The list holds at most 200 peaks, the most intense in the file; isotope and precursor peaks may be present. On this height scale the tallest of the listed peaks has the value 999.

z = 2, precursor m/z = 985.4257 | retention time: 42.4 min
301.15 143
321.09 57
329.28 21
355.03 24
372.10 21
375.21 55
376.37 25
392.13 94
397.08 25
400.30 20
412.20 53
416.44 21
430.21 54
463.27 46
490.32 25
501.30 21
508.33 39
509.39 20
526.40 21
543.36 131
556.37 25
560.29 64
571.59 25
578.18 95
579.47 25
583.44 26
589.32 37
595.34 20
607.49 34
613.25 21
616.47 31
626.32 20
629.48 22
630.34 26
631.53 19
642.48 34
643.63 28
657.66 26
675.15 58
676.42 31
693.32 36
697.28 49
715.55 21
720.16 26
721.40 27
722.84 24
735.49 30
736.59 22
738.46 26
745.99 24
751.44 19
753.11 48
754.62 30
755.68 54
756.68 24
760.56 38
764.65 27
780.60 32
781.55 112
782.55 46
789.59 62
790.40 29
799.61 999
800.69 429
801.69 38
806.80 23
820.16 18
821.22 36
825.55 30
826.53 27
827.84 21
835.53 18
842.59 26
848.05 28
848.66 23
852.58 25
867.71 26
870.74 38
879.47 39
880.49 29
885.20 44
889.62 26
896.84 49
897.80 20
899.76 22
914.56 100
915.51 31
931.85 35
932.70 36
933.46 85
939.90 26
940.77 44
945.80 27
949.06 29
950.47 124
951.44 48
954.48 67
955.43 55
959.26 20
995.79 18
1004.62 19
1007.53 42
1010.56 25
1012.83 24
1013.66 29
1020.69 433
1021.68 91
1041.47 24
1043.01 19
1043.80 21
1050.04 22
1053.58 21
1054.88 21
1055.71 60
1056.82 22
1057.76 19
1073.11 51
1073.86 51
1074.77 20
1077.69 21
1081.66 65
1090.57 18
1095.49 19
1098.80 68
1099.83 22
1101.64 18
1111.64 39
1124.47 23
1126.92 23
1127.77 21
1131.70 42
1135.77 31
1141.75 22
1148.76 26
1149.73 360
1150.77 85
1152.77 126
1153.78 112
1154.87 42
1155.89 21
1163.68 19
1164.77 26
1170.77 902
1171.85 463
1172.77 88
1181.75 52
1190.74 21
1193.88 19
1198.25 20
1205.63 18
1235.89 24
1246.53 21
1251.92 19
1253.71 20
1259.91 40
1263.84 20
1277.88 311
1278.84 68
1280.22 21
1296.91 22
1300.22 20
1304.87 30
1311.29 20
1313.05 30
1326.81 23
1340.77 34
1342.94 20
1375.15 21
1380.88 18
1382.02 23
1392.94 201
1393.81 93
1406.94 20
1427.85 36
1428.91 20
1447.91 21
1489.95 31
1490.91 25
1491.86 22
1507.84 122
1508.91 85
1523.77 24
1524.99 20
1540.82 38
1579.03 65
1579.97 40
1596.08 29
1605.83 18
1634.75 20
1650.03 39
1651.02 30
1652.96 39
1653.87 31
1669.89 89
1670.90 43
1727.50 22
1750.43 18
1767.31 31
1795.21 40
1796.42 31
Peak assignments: y3 (301.15); y4 (430.21); y5 (543.36); y6 (642.48); y7 (789.59); y9 (1020.69); y10 (1149.73); y11 (1277.88); y12 (1392.94); y13 (1507.84); b3 (392.13); b4 (463.27); b5 (578.18); b6 (693.32); b8 (950.47); b9 (1007.53); b13 (1540.82); b14 (1669.89); y10-H2O (1131.70); b5-H2O (560.29); b8-NH3 (933.46); b13-NH3 (1523.77); y7 M+1 (790.40); b8 M+1 (951.44); y9 M+1 (1021.68); y10 M+1 (1150.77); y11 M+1 (1278.84); y12 M+1 (1393.81); y13 M+1 (1508.91); b14 M+1 (1670.90)
First choice: C[Carbamidomethyl]C[Carbamidomethyl]AADDKEGC[Propionamide]FVLEGPK
Conf.: strong, 90%
PTMs: carbamidomethylation on C1, carbamidomethylation on C2 and propionamide on C10
Precursor mass error: -0.6 ppm
Precursor neutral mass: 1968.837 Da
Residues whose order the peaks leave open: C1-A3, G15-K17

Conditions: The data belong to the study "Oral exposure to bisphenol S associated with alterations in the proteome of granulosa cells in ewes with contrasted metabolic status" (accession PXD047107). This one is from Ovis aries. Experimental condition: strain: Ile-de-France; material: granulosa cells from preovulatory follicles; fraction: gel band 2. Protein cleavage by trypsin. Instrument = LTQ Orbitrap Velos. Fragment tolerance: 0.5 m/z.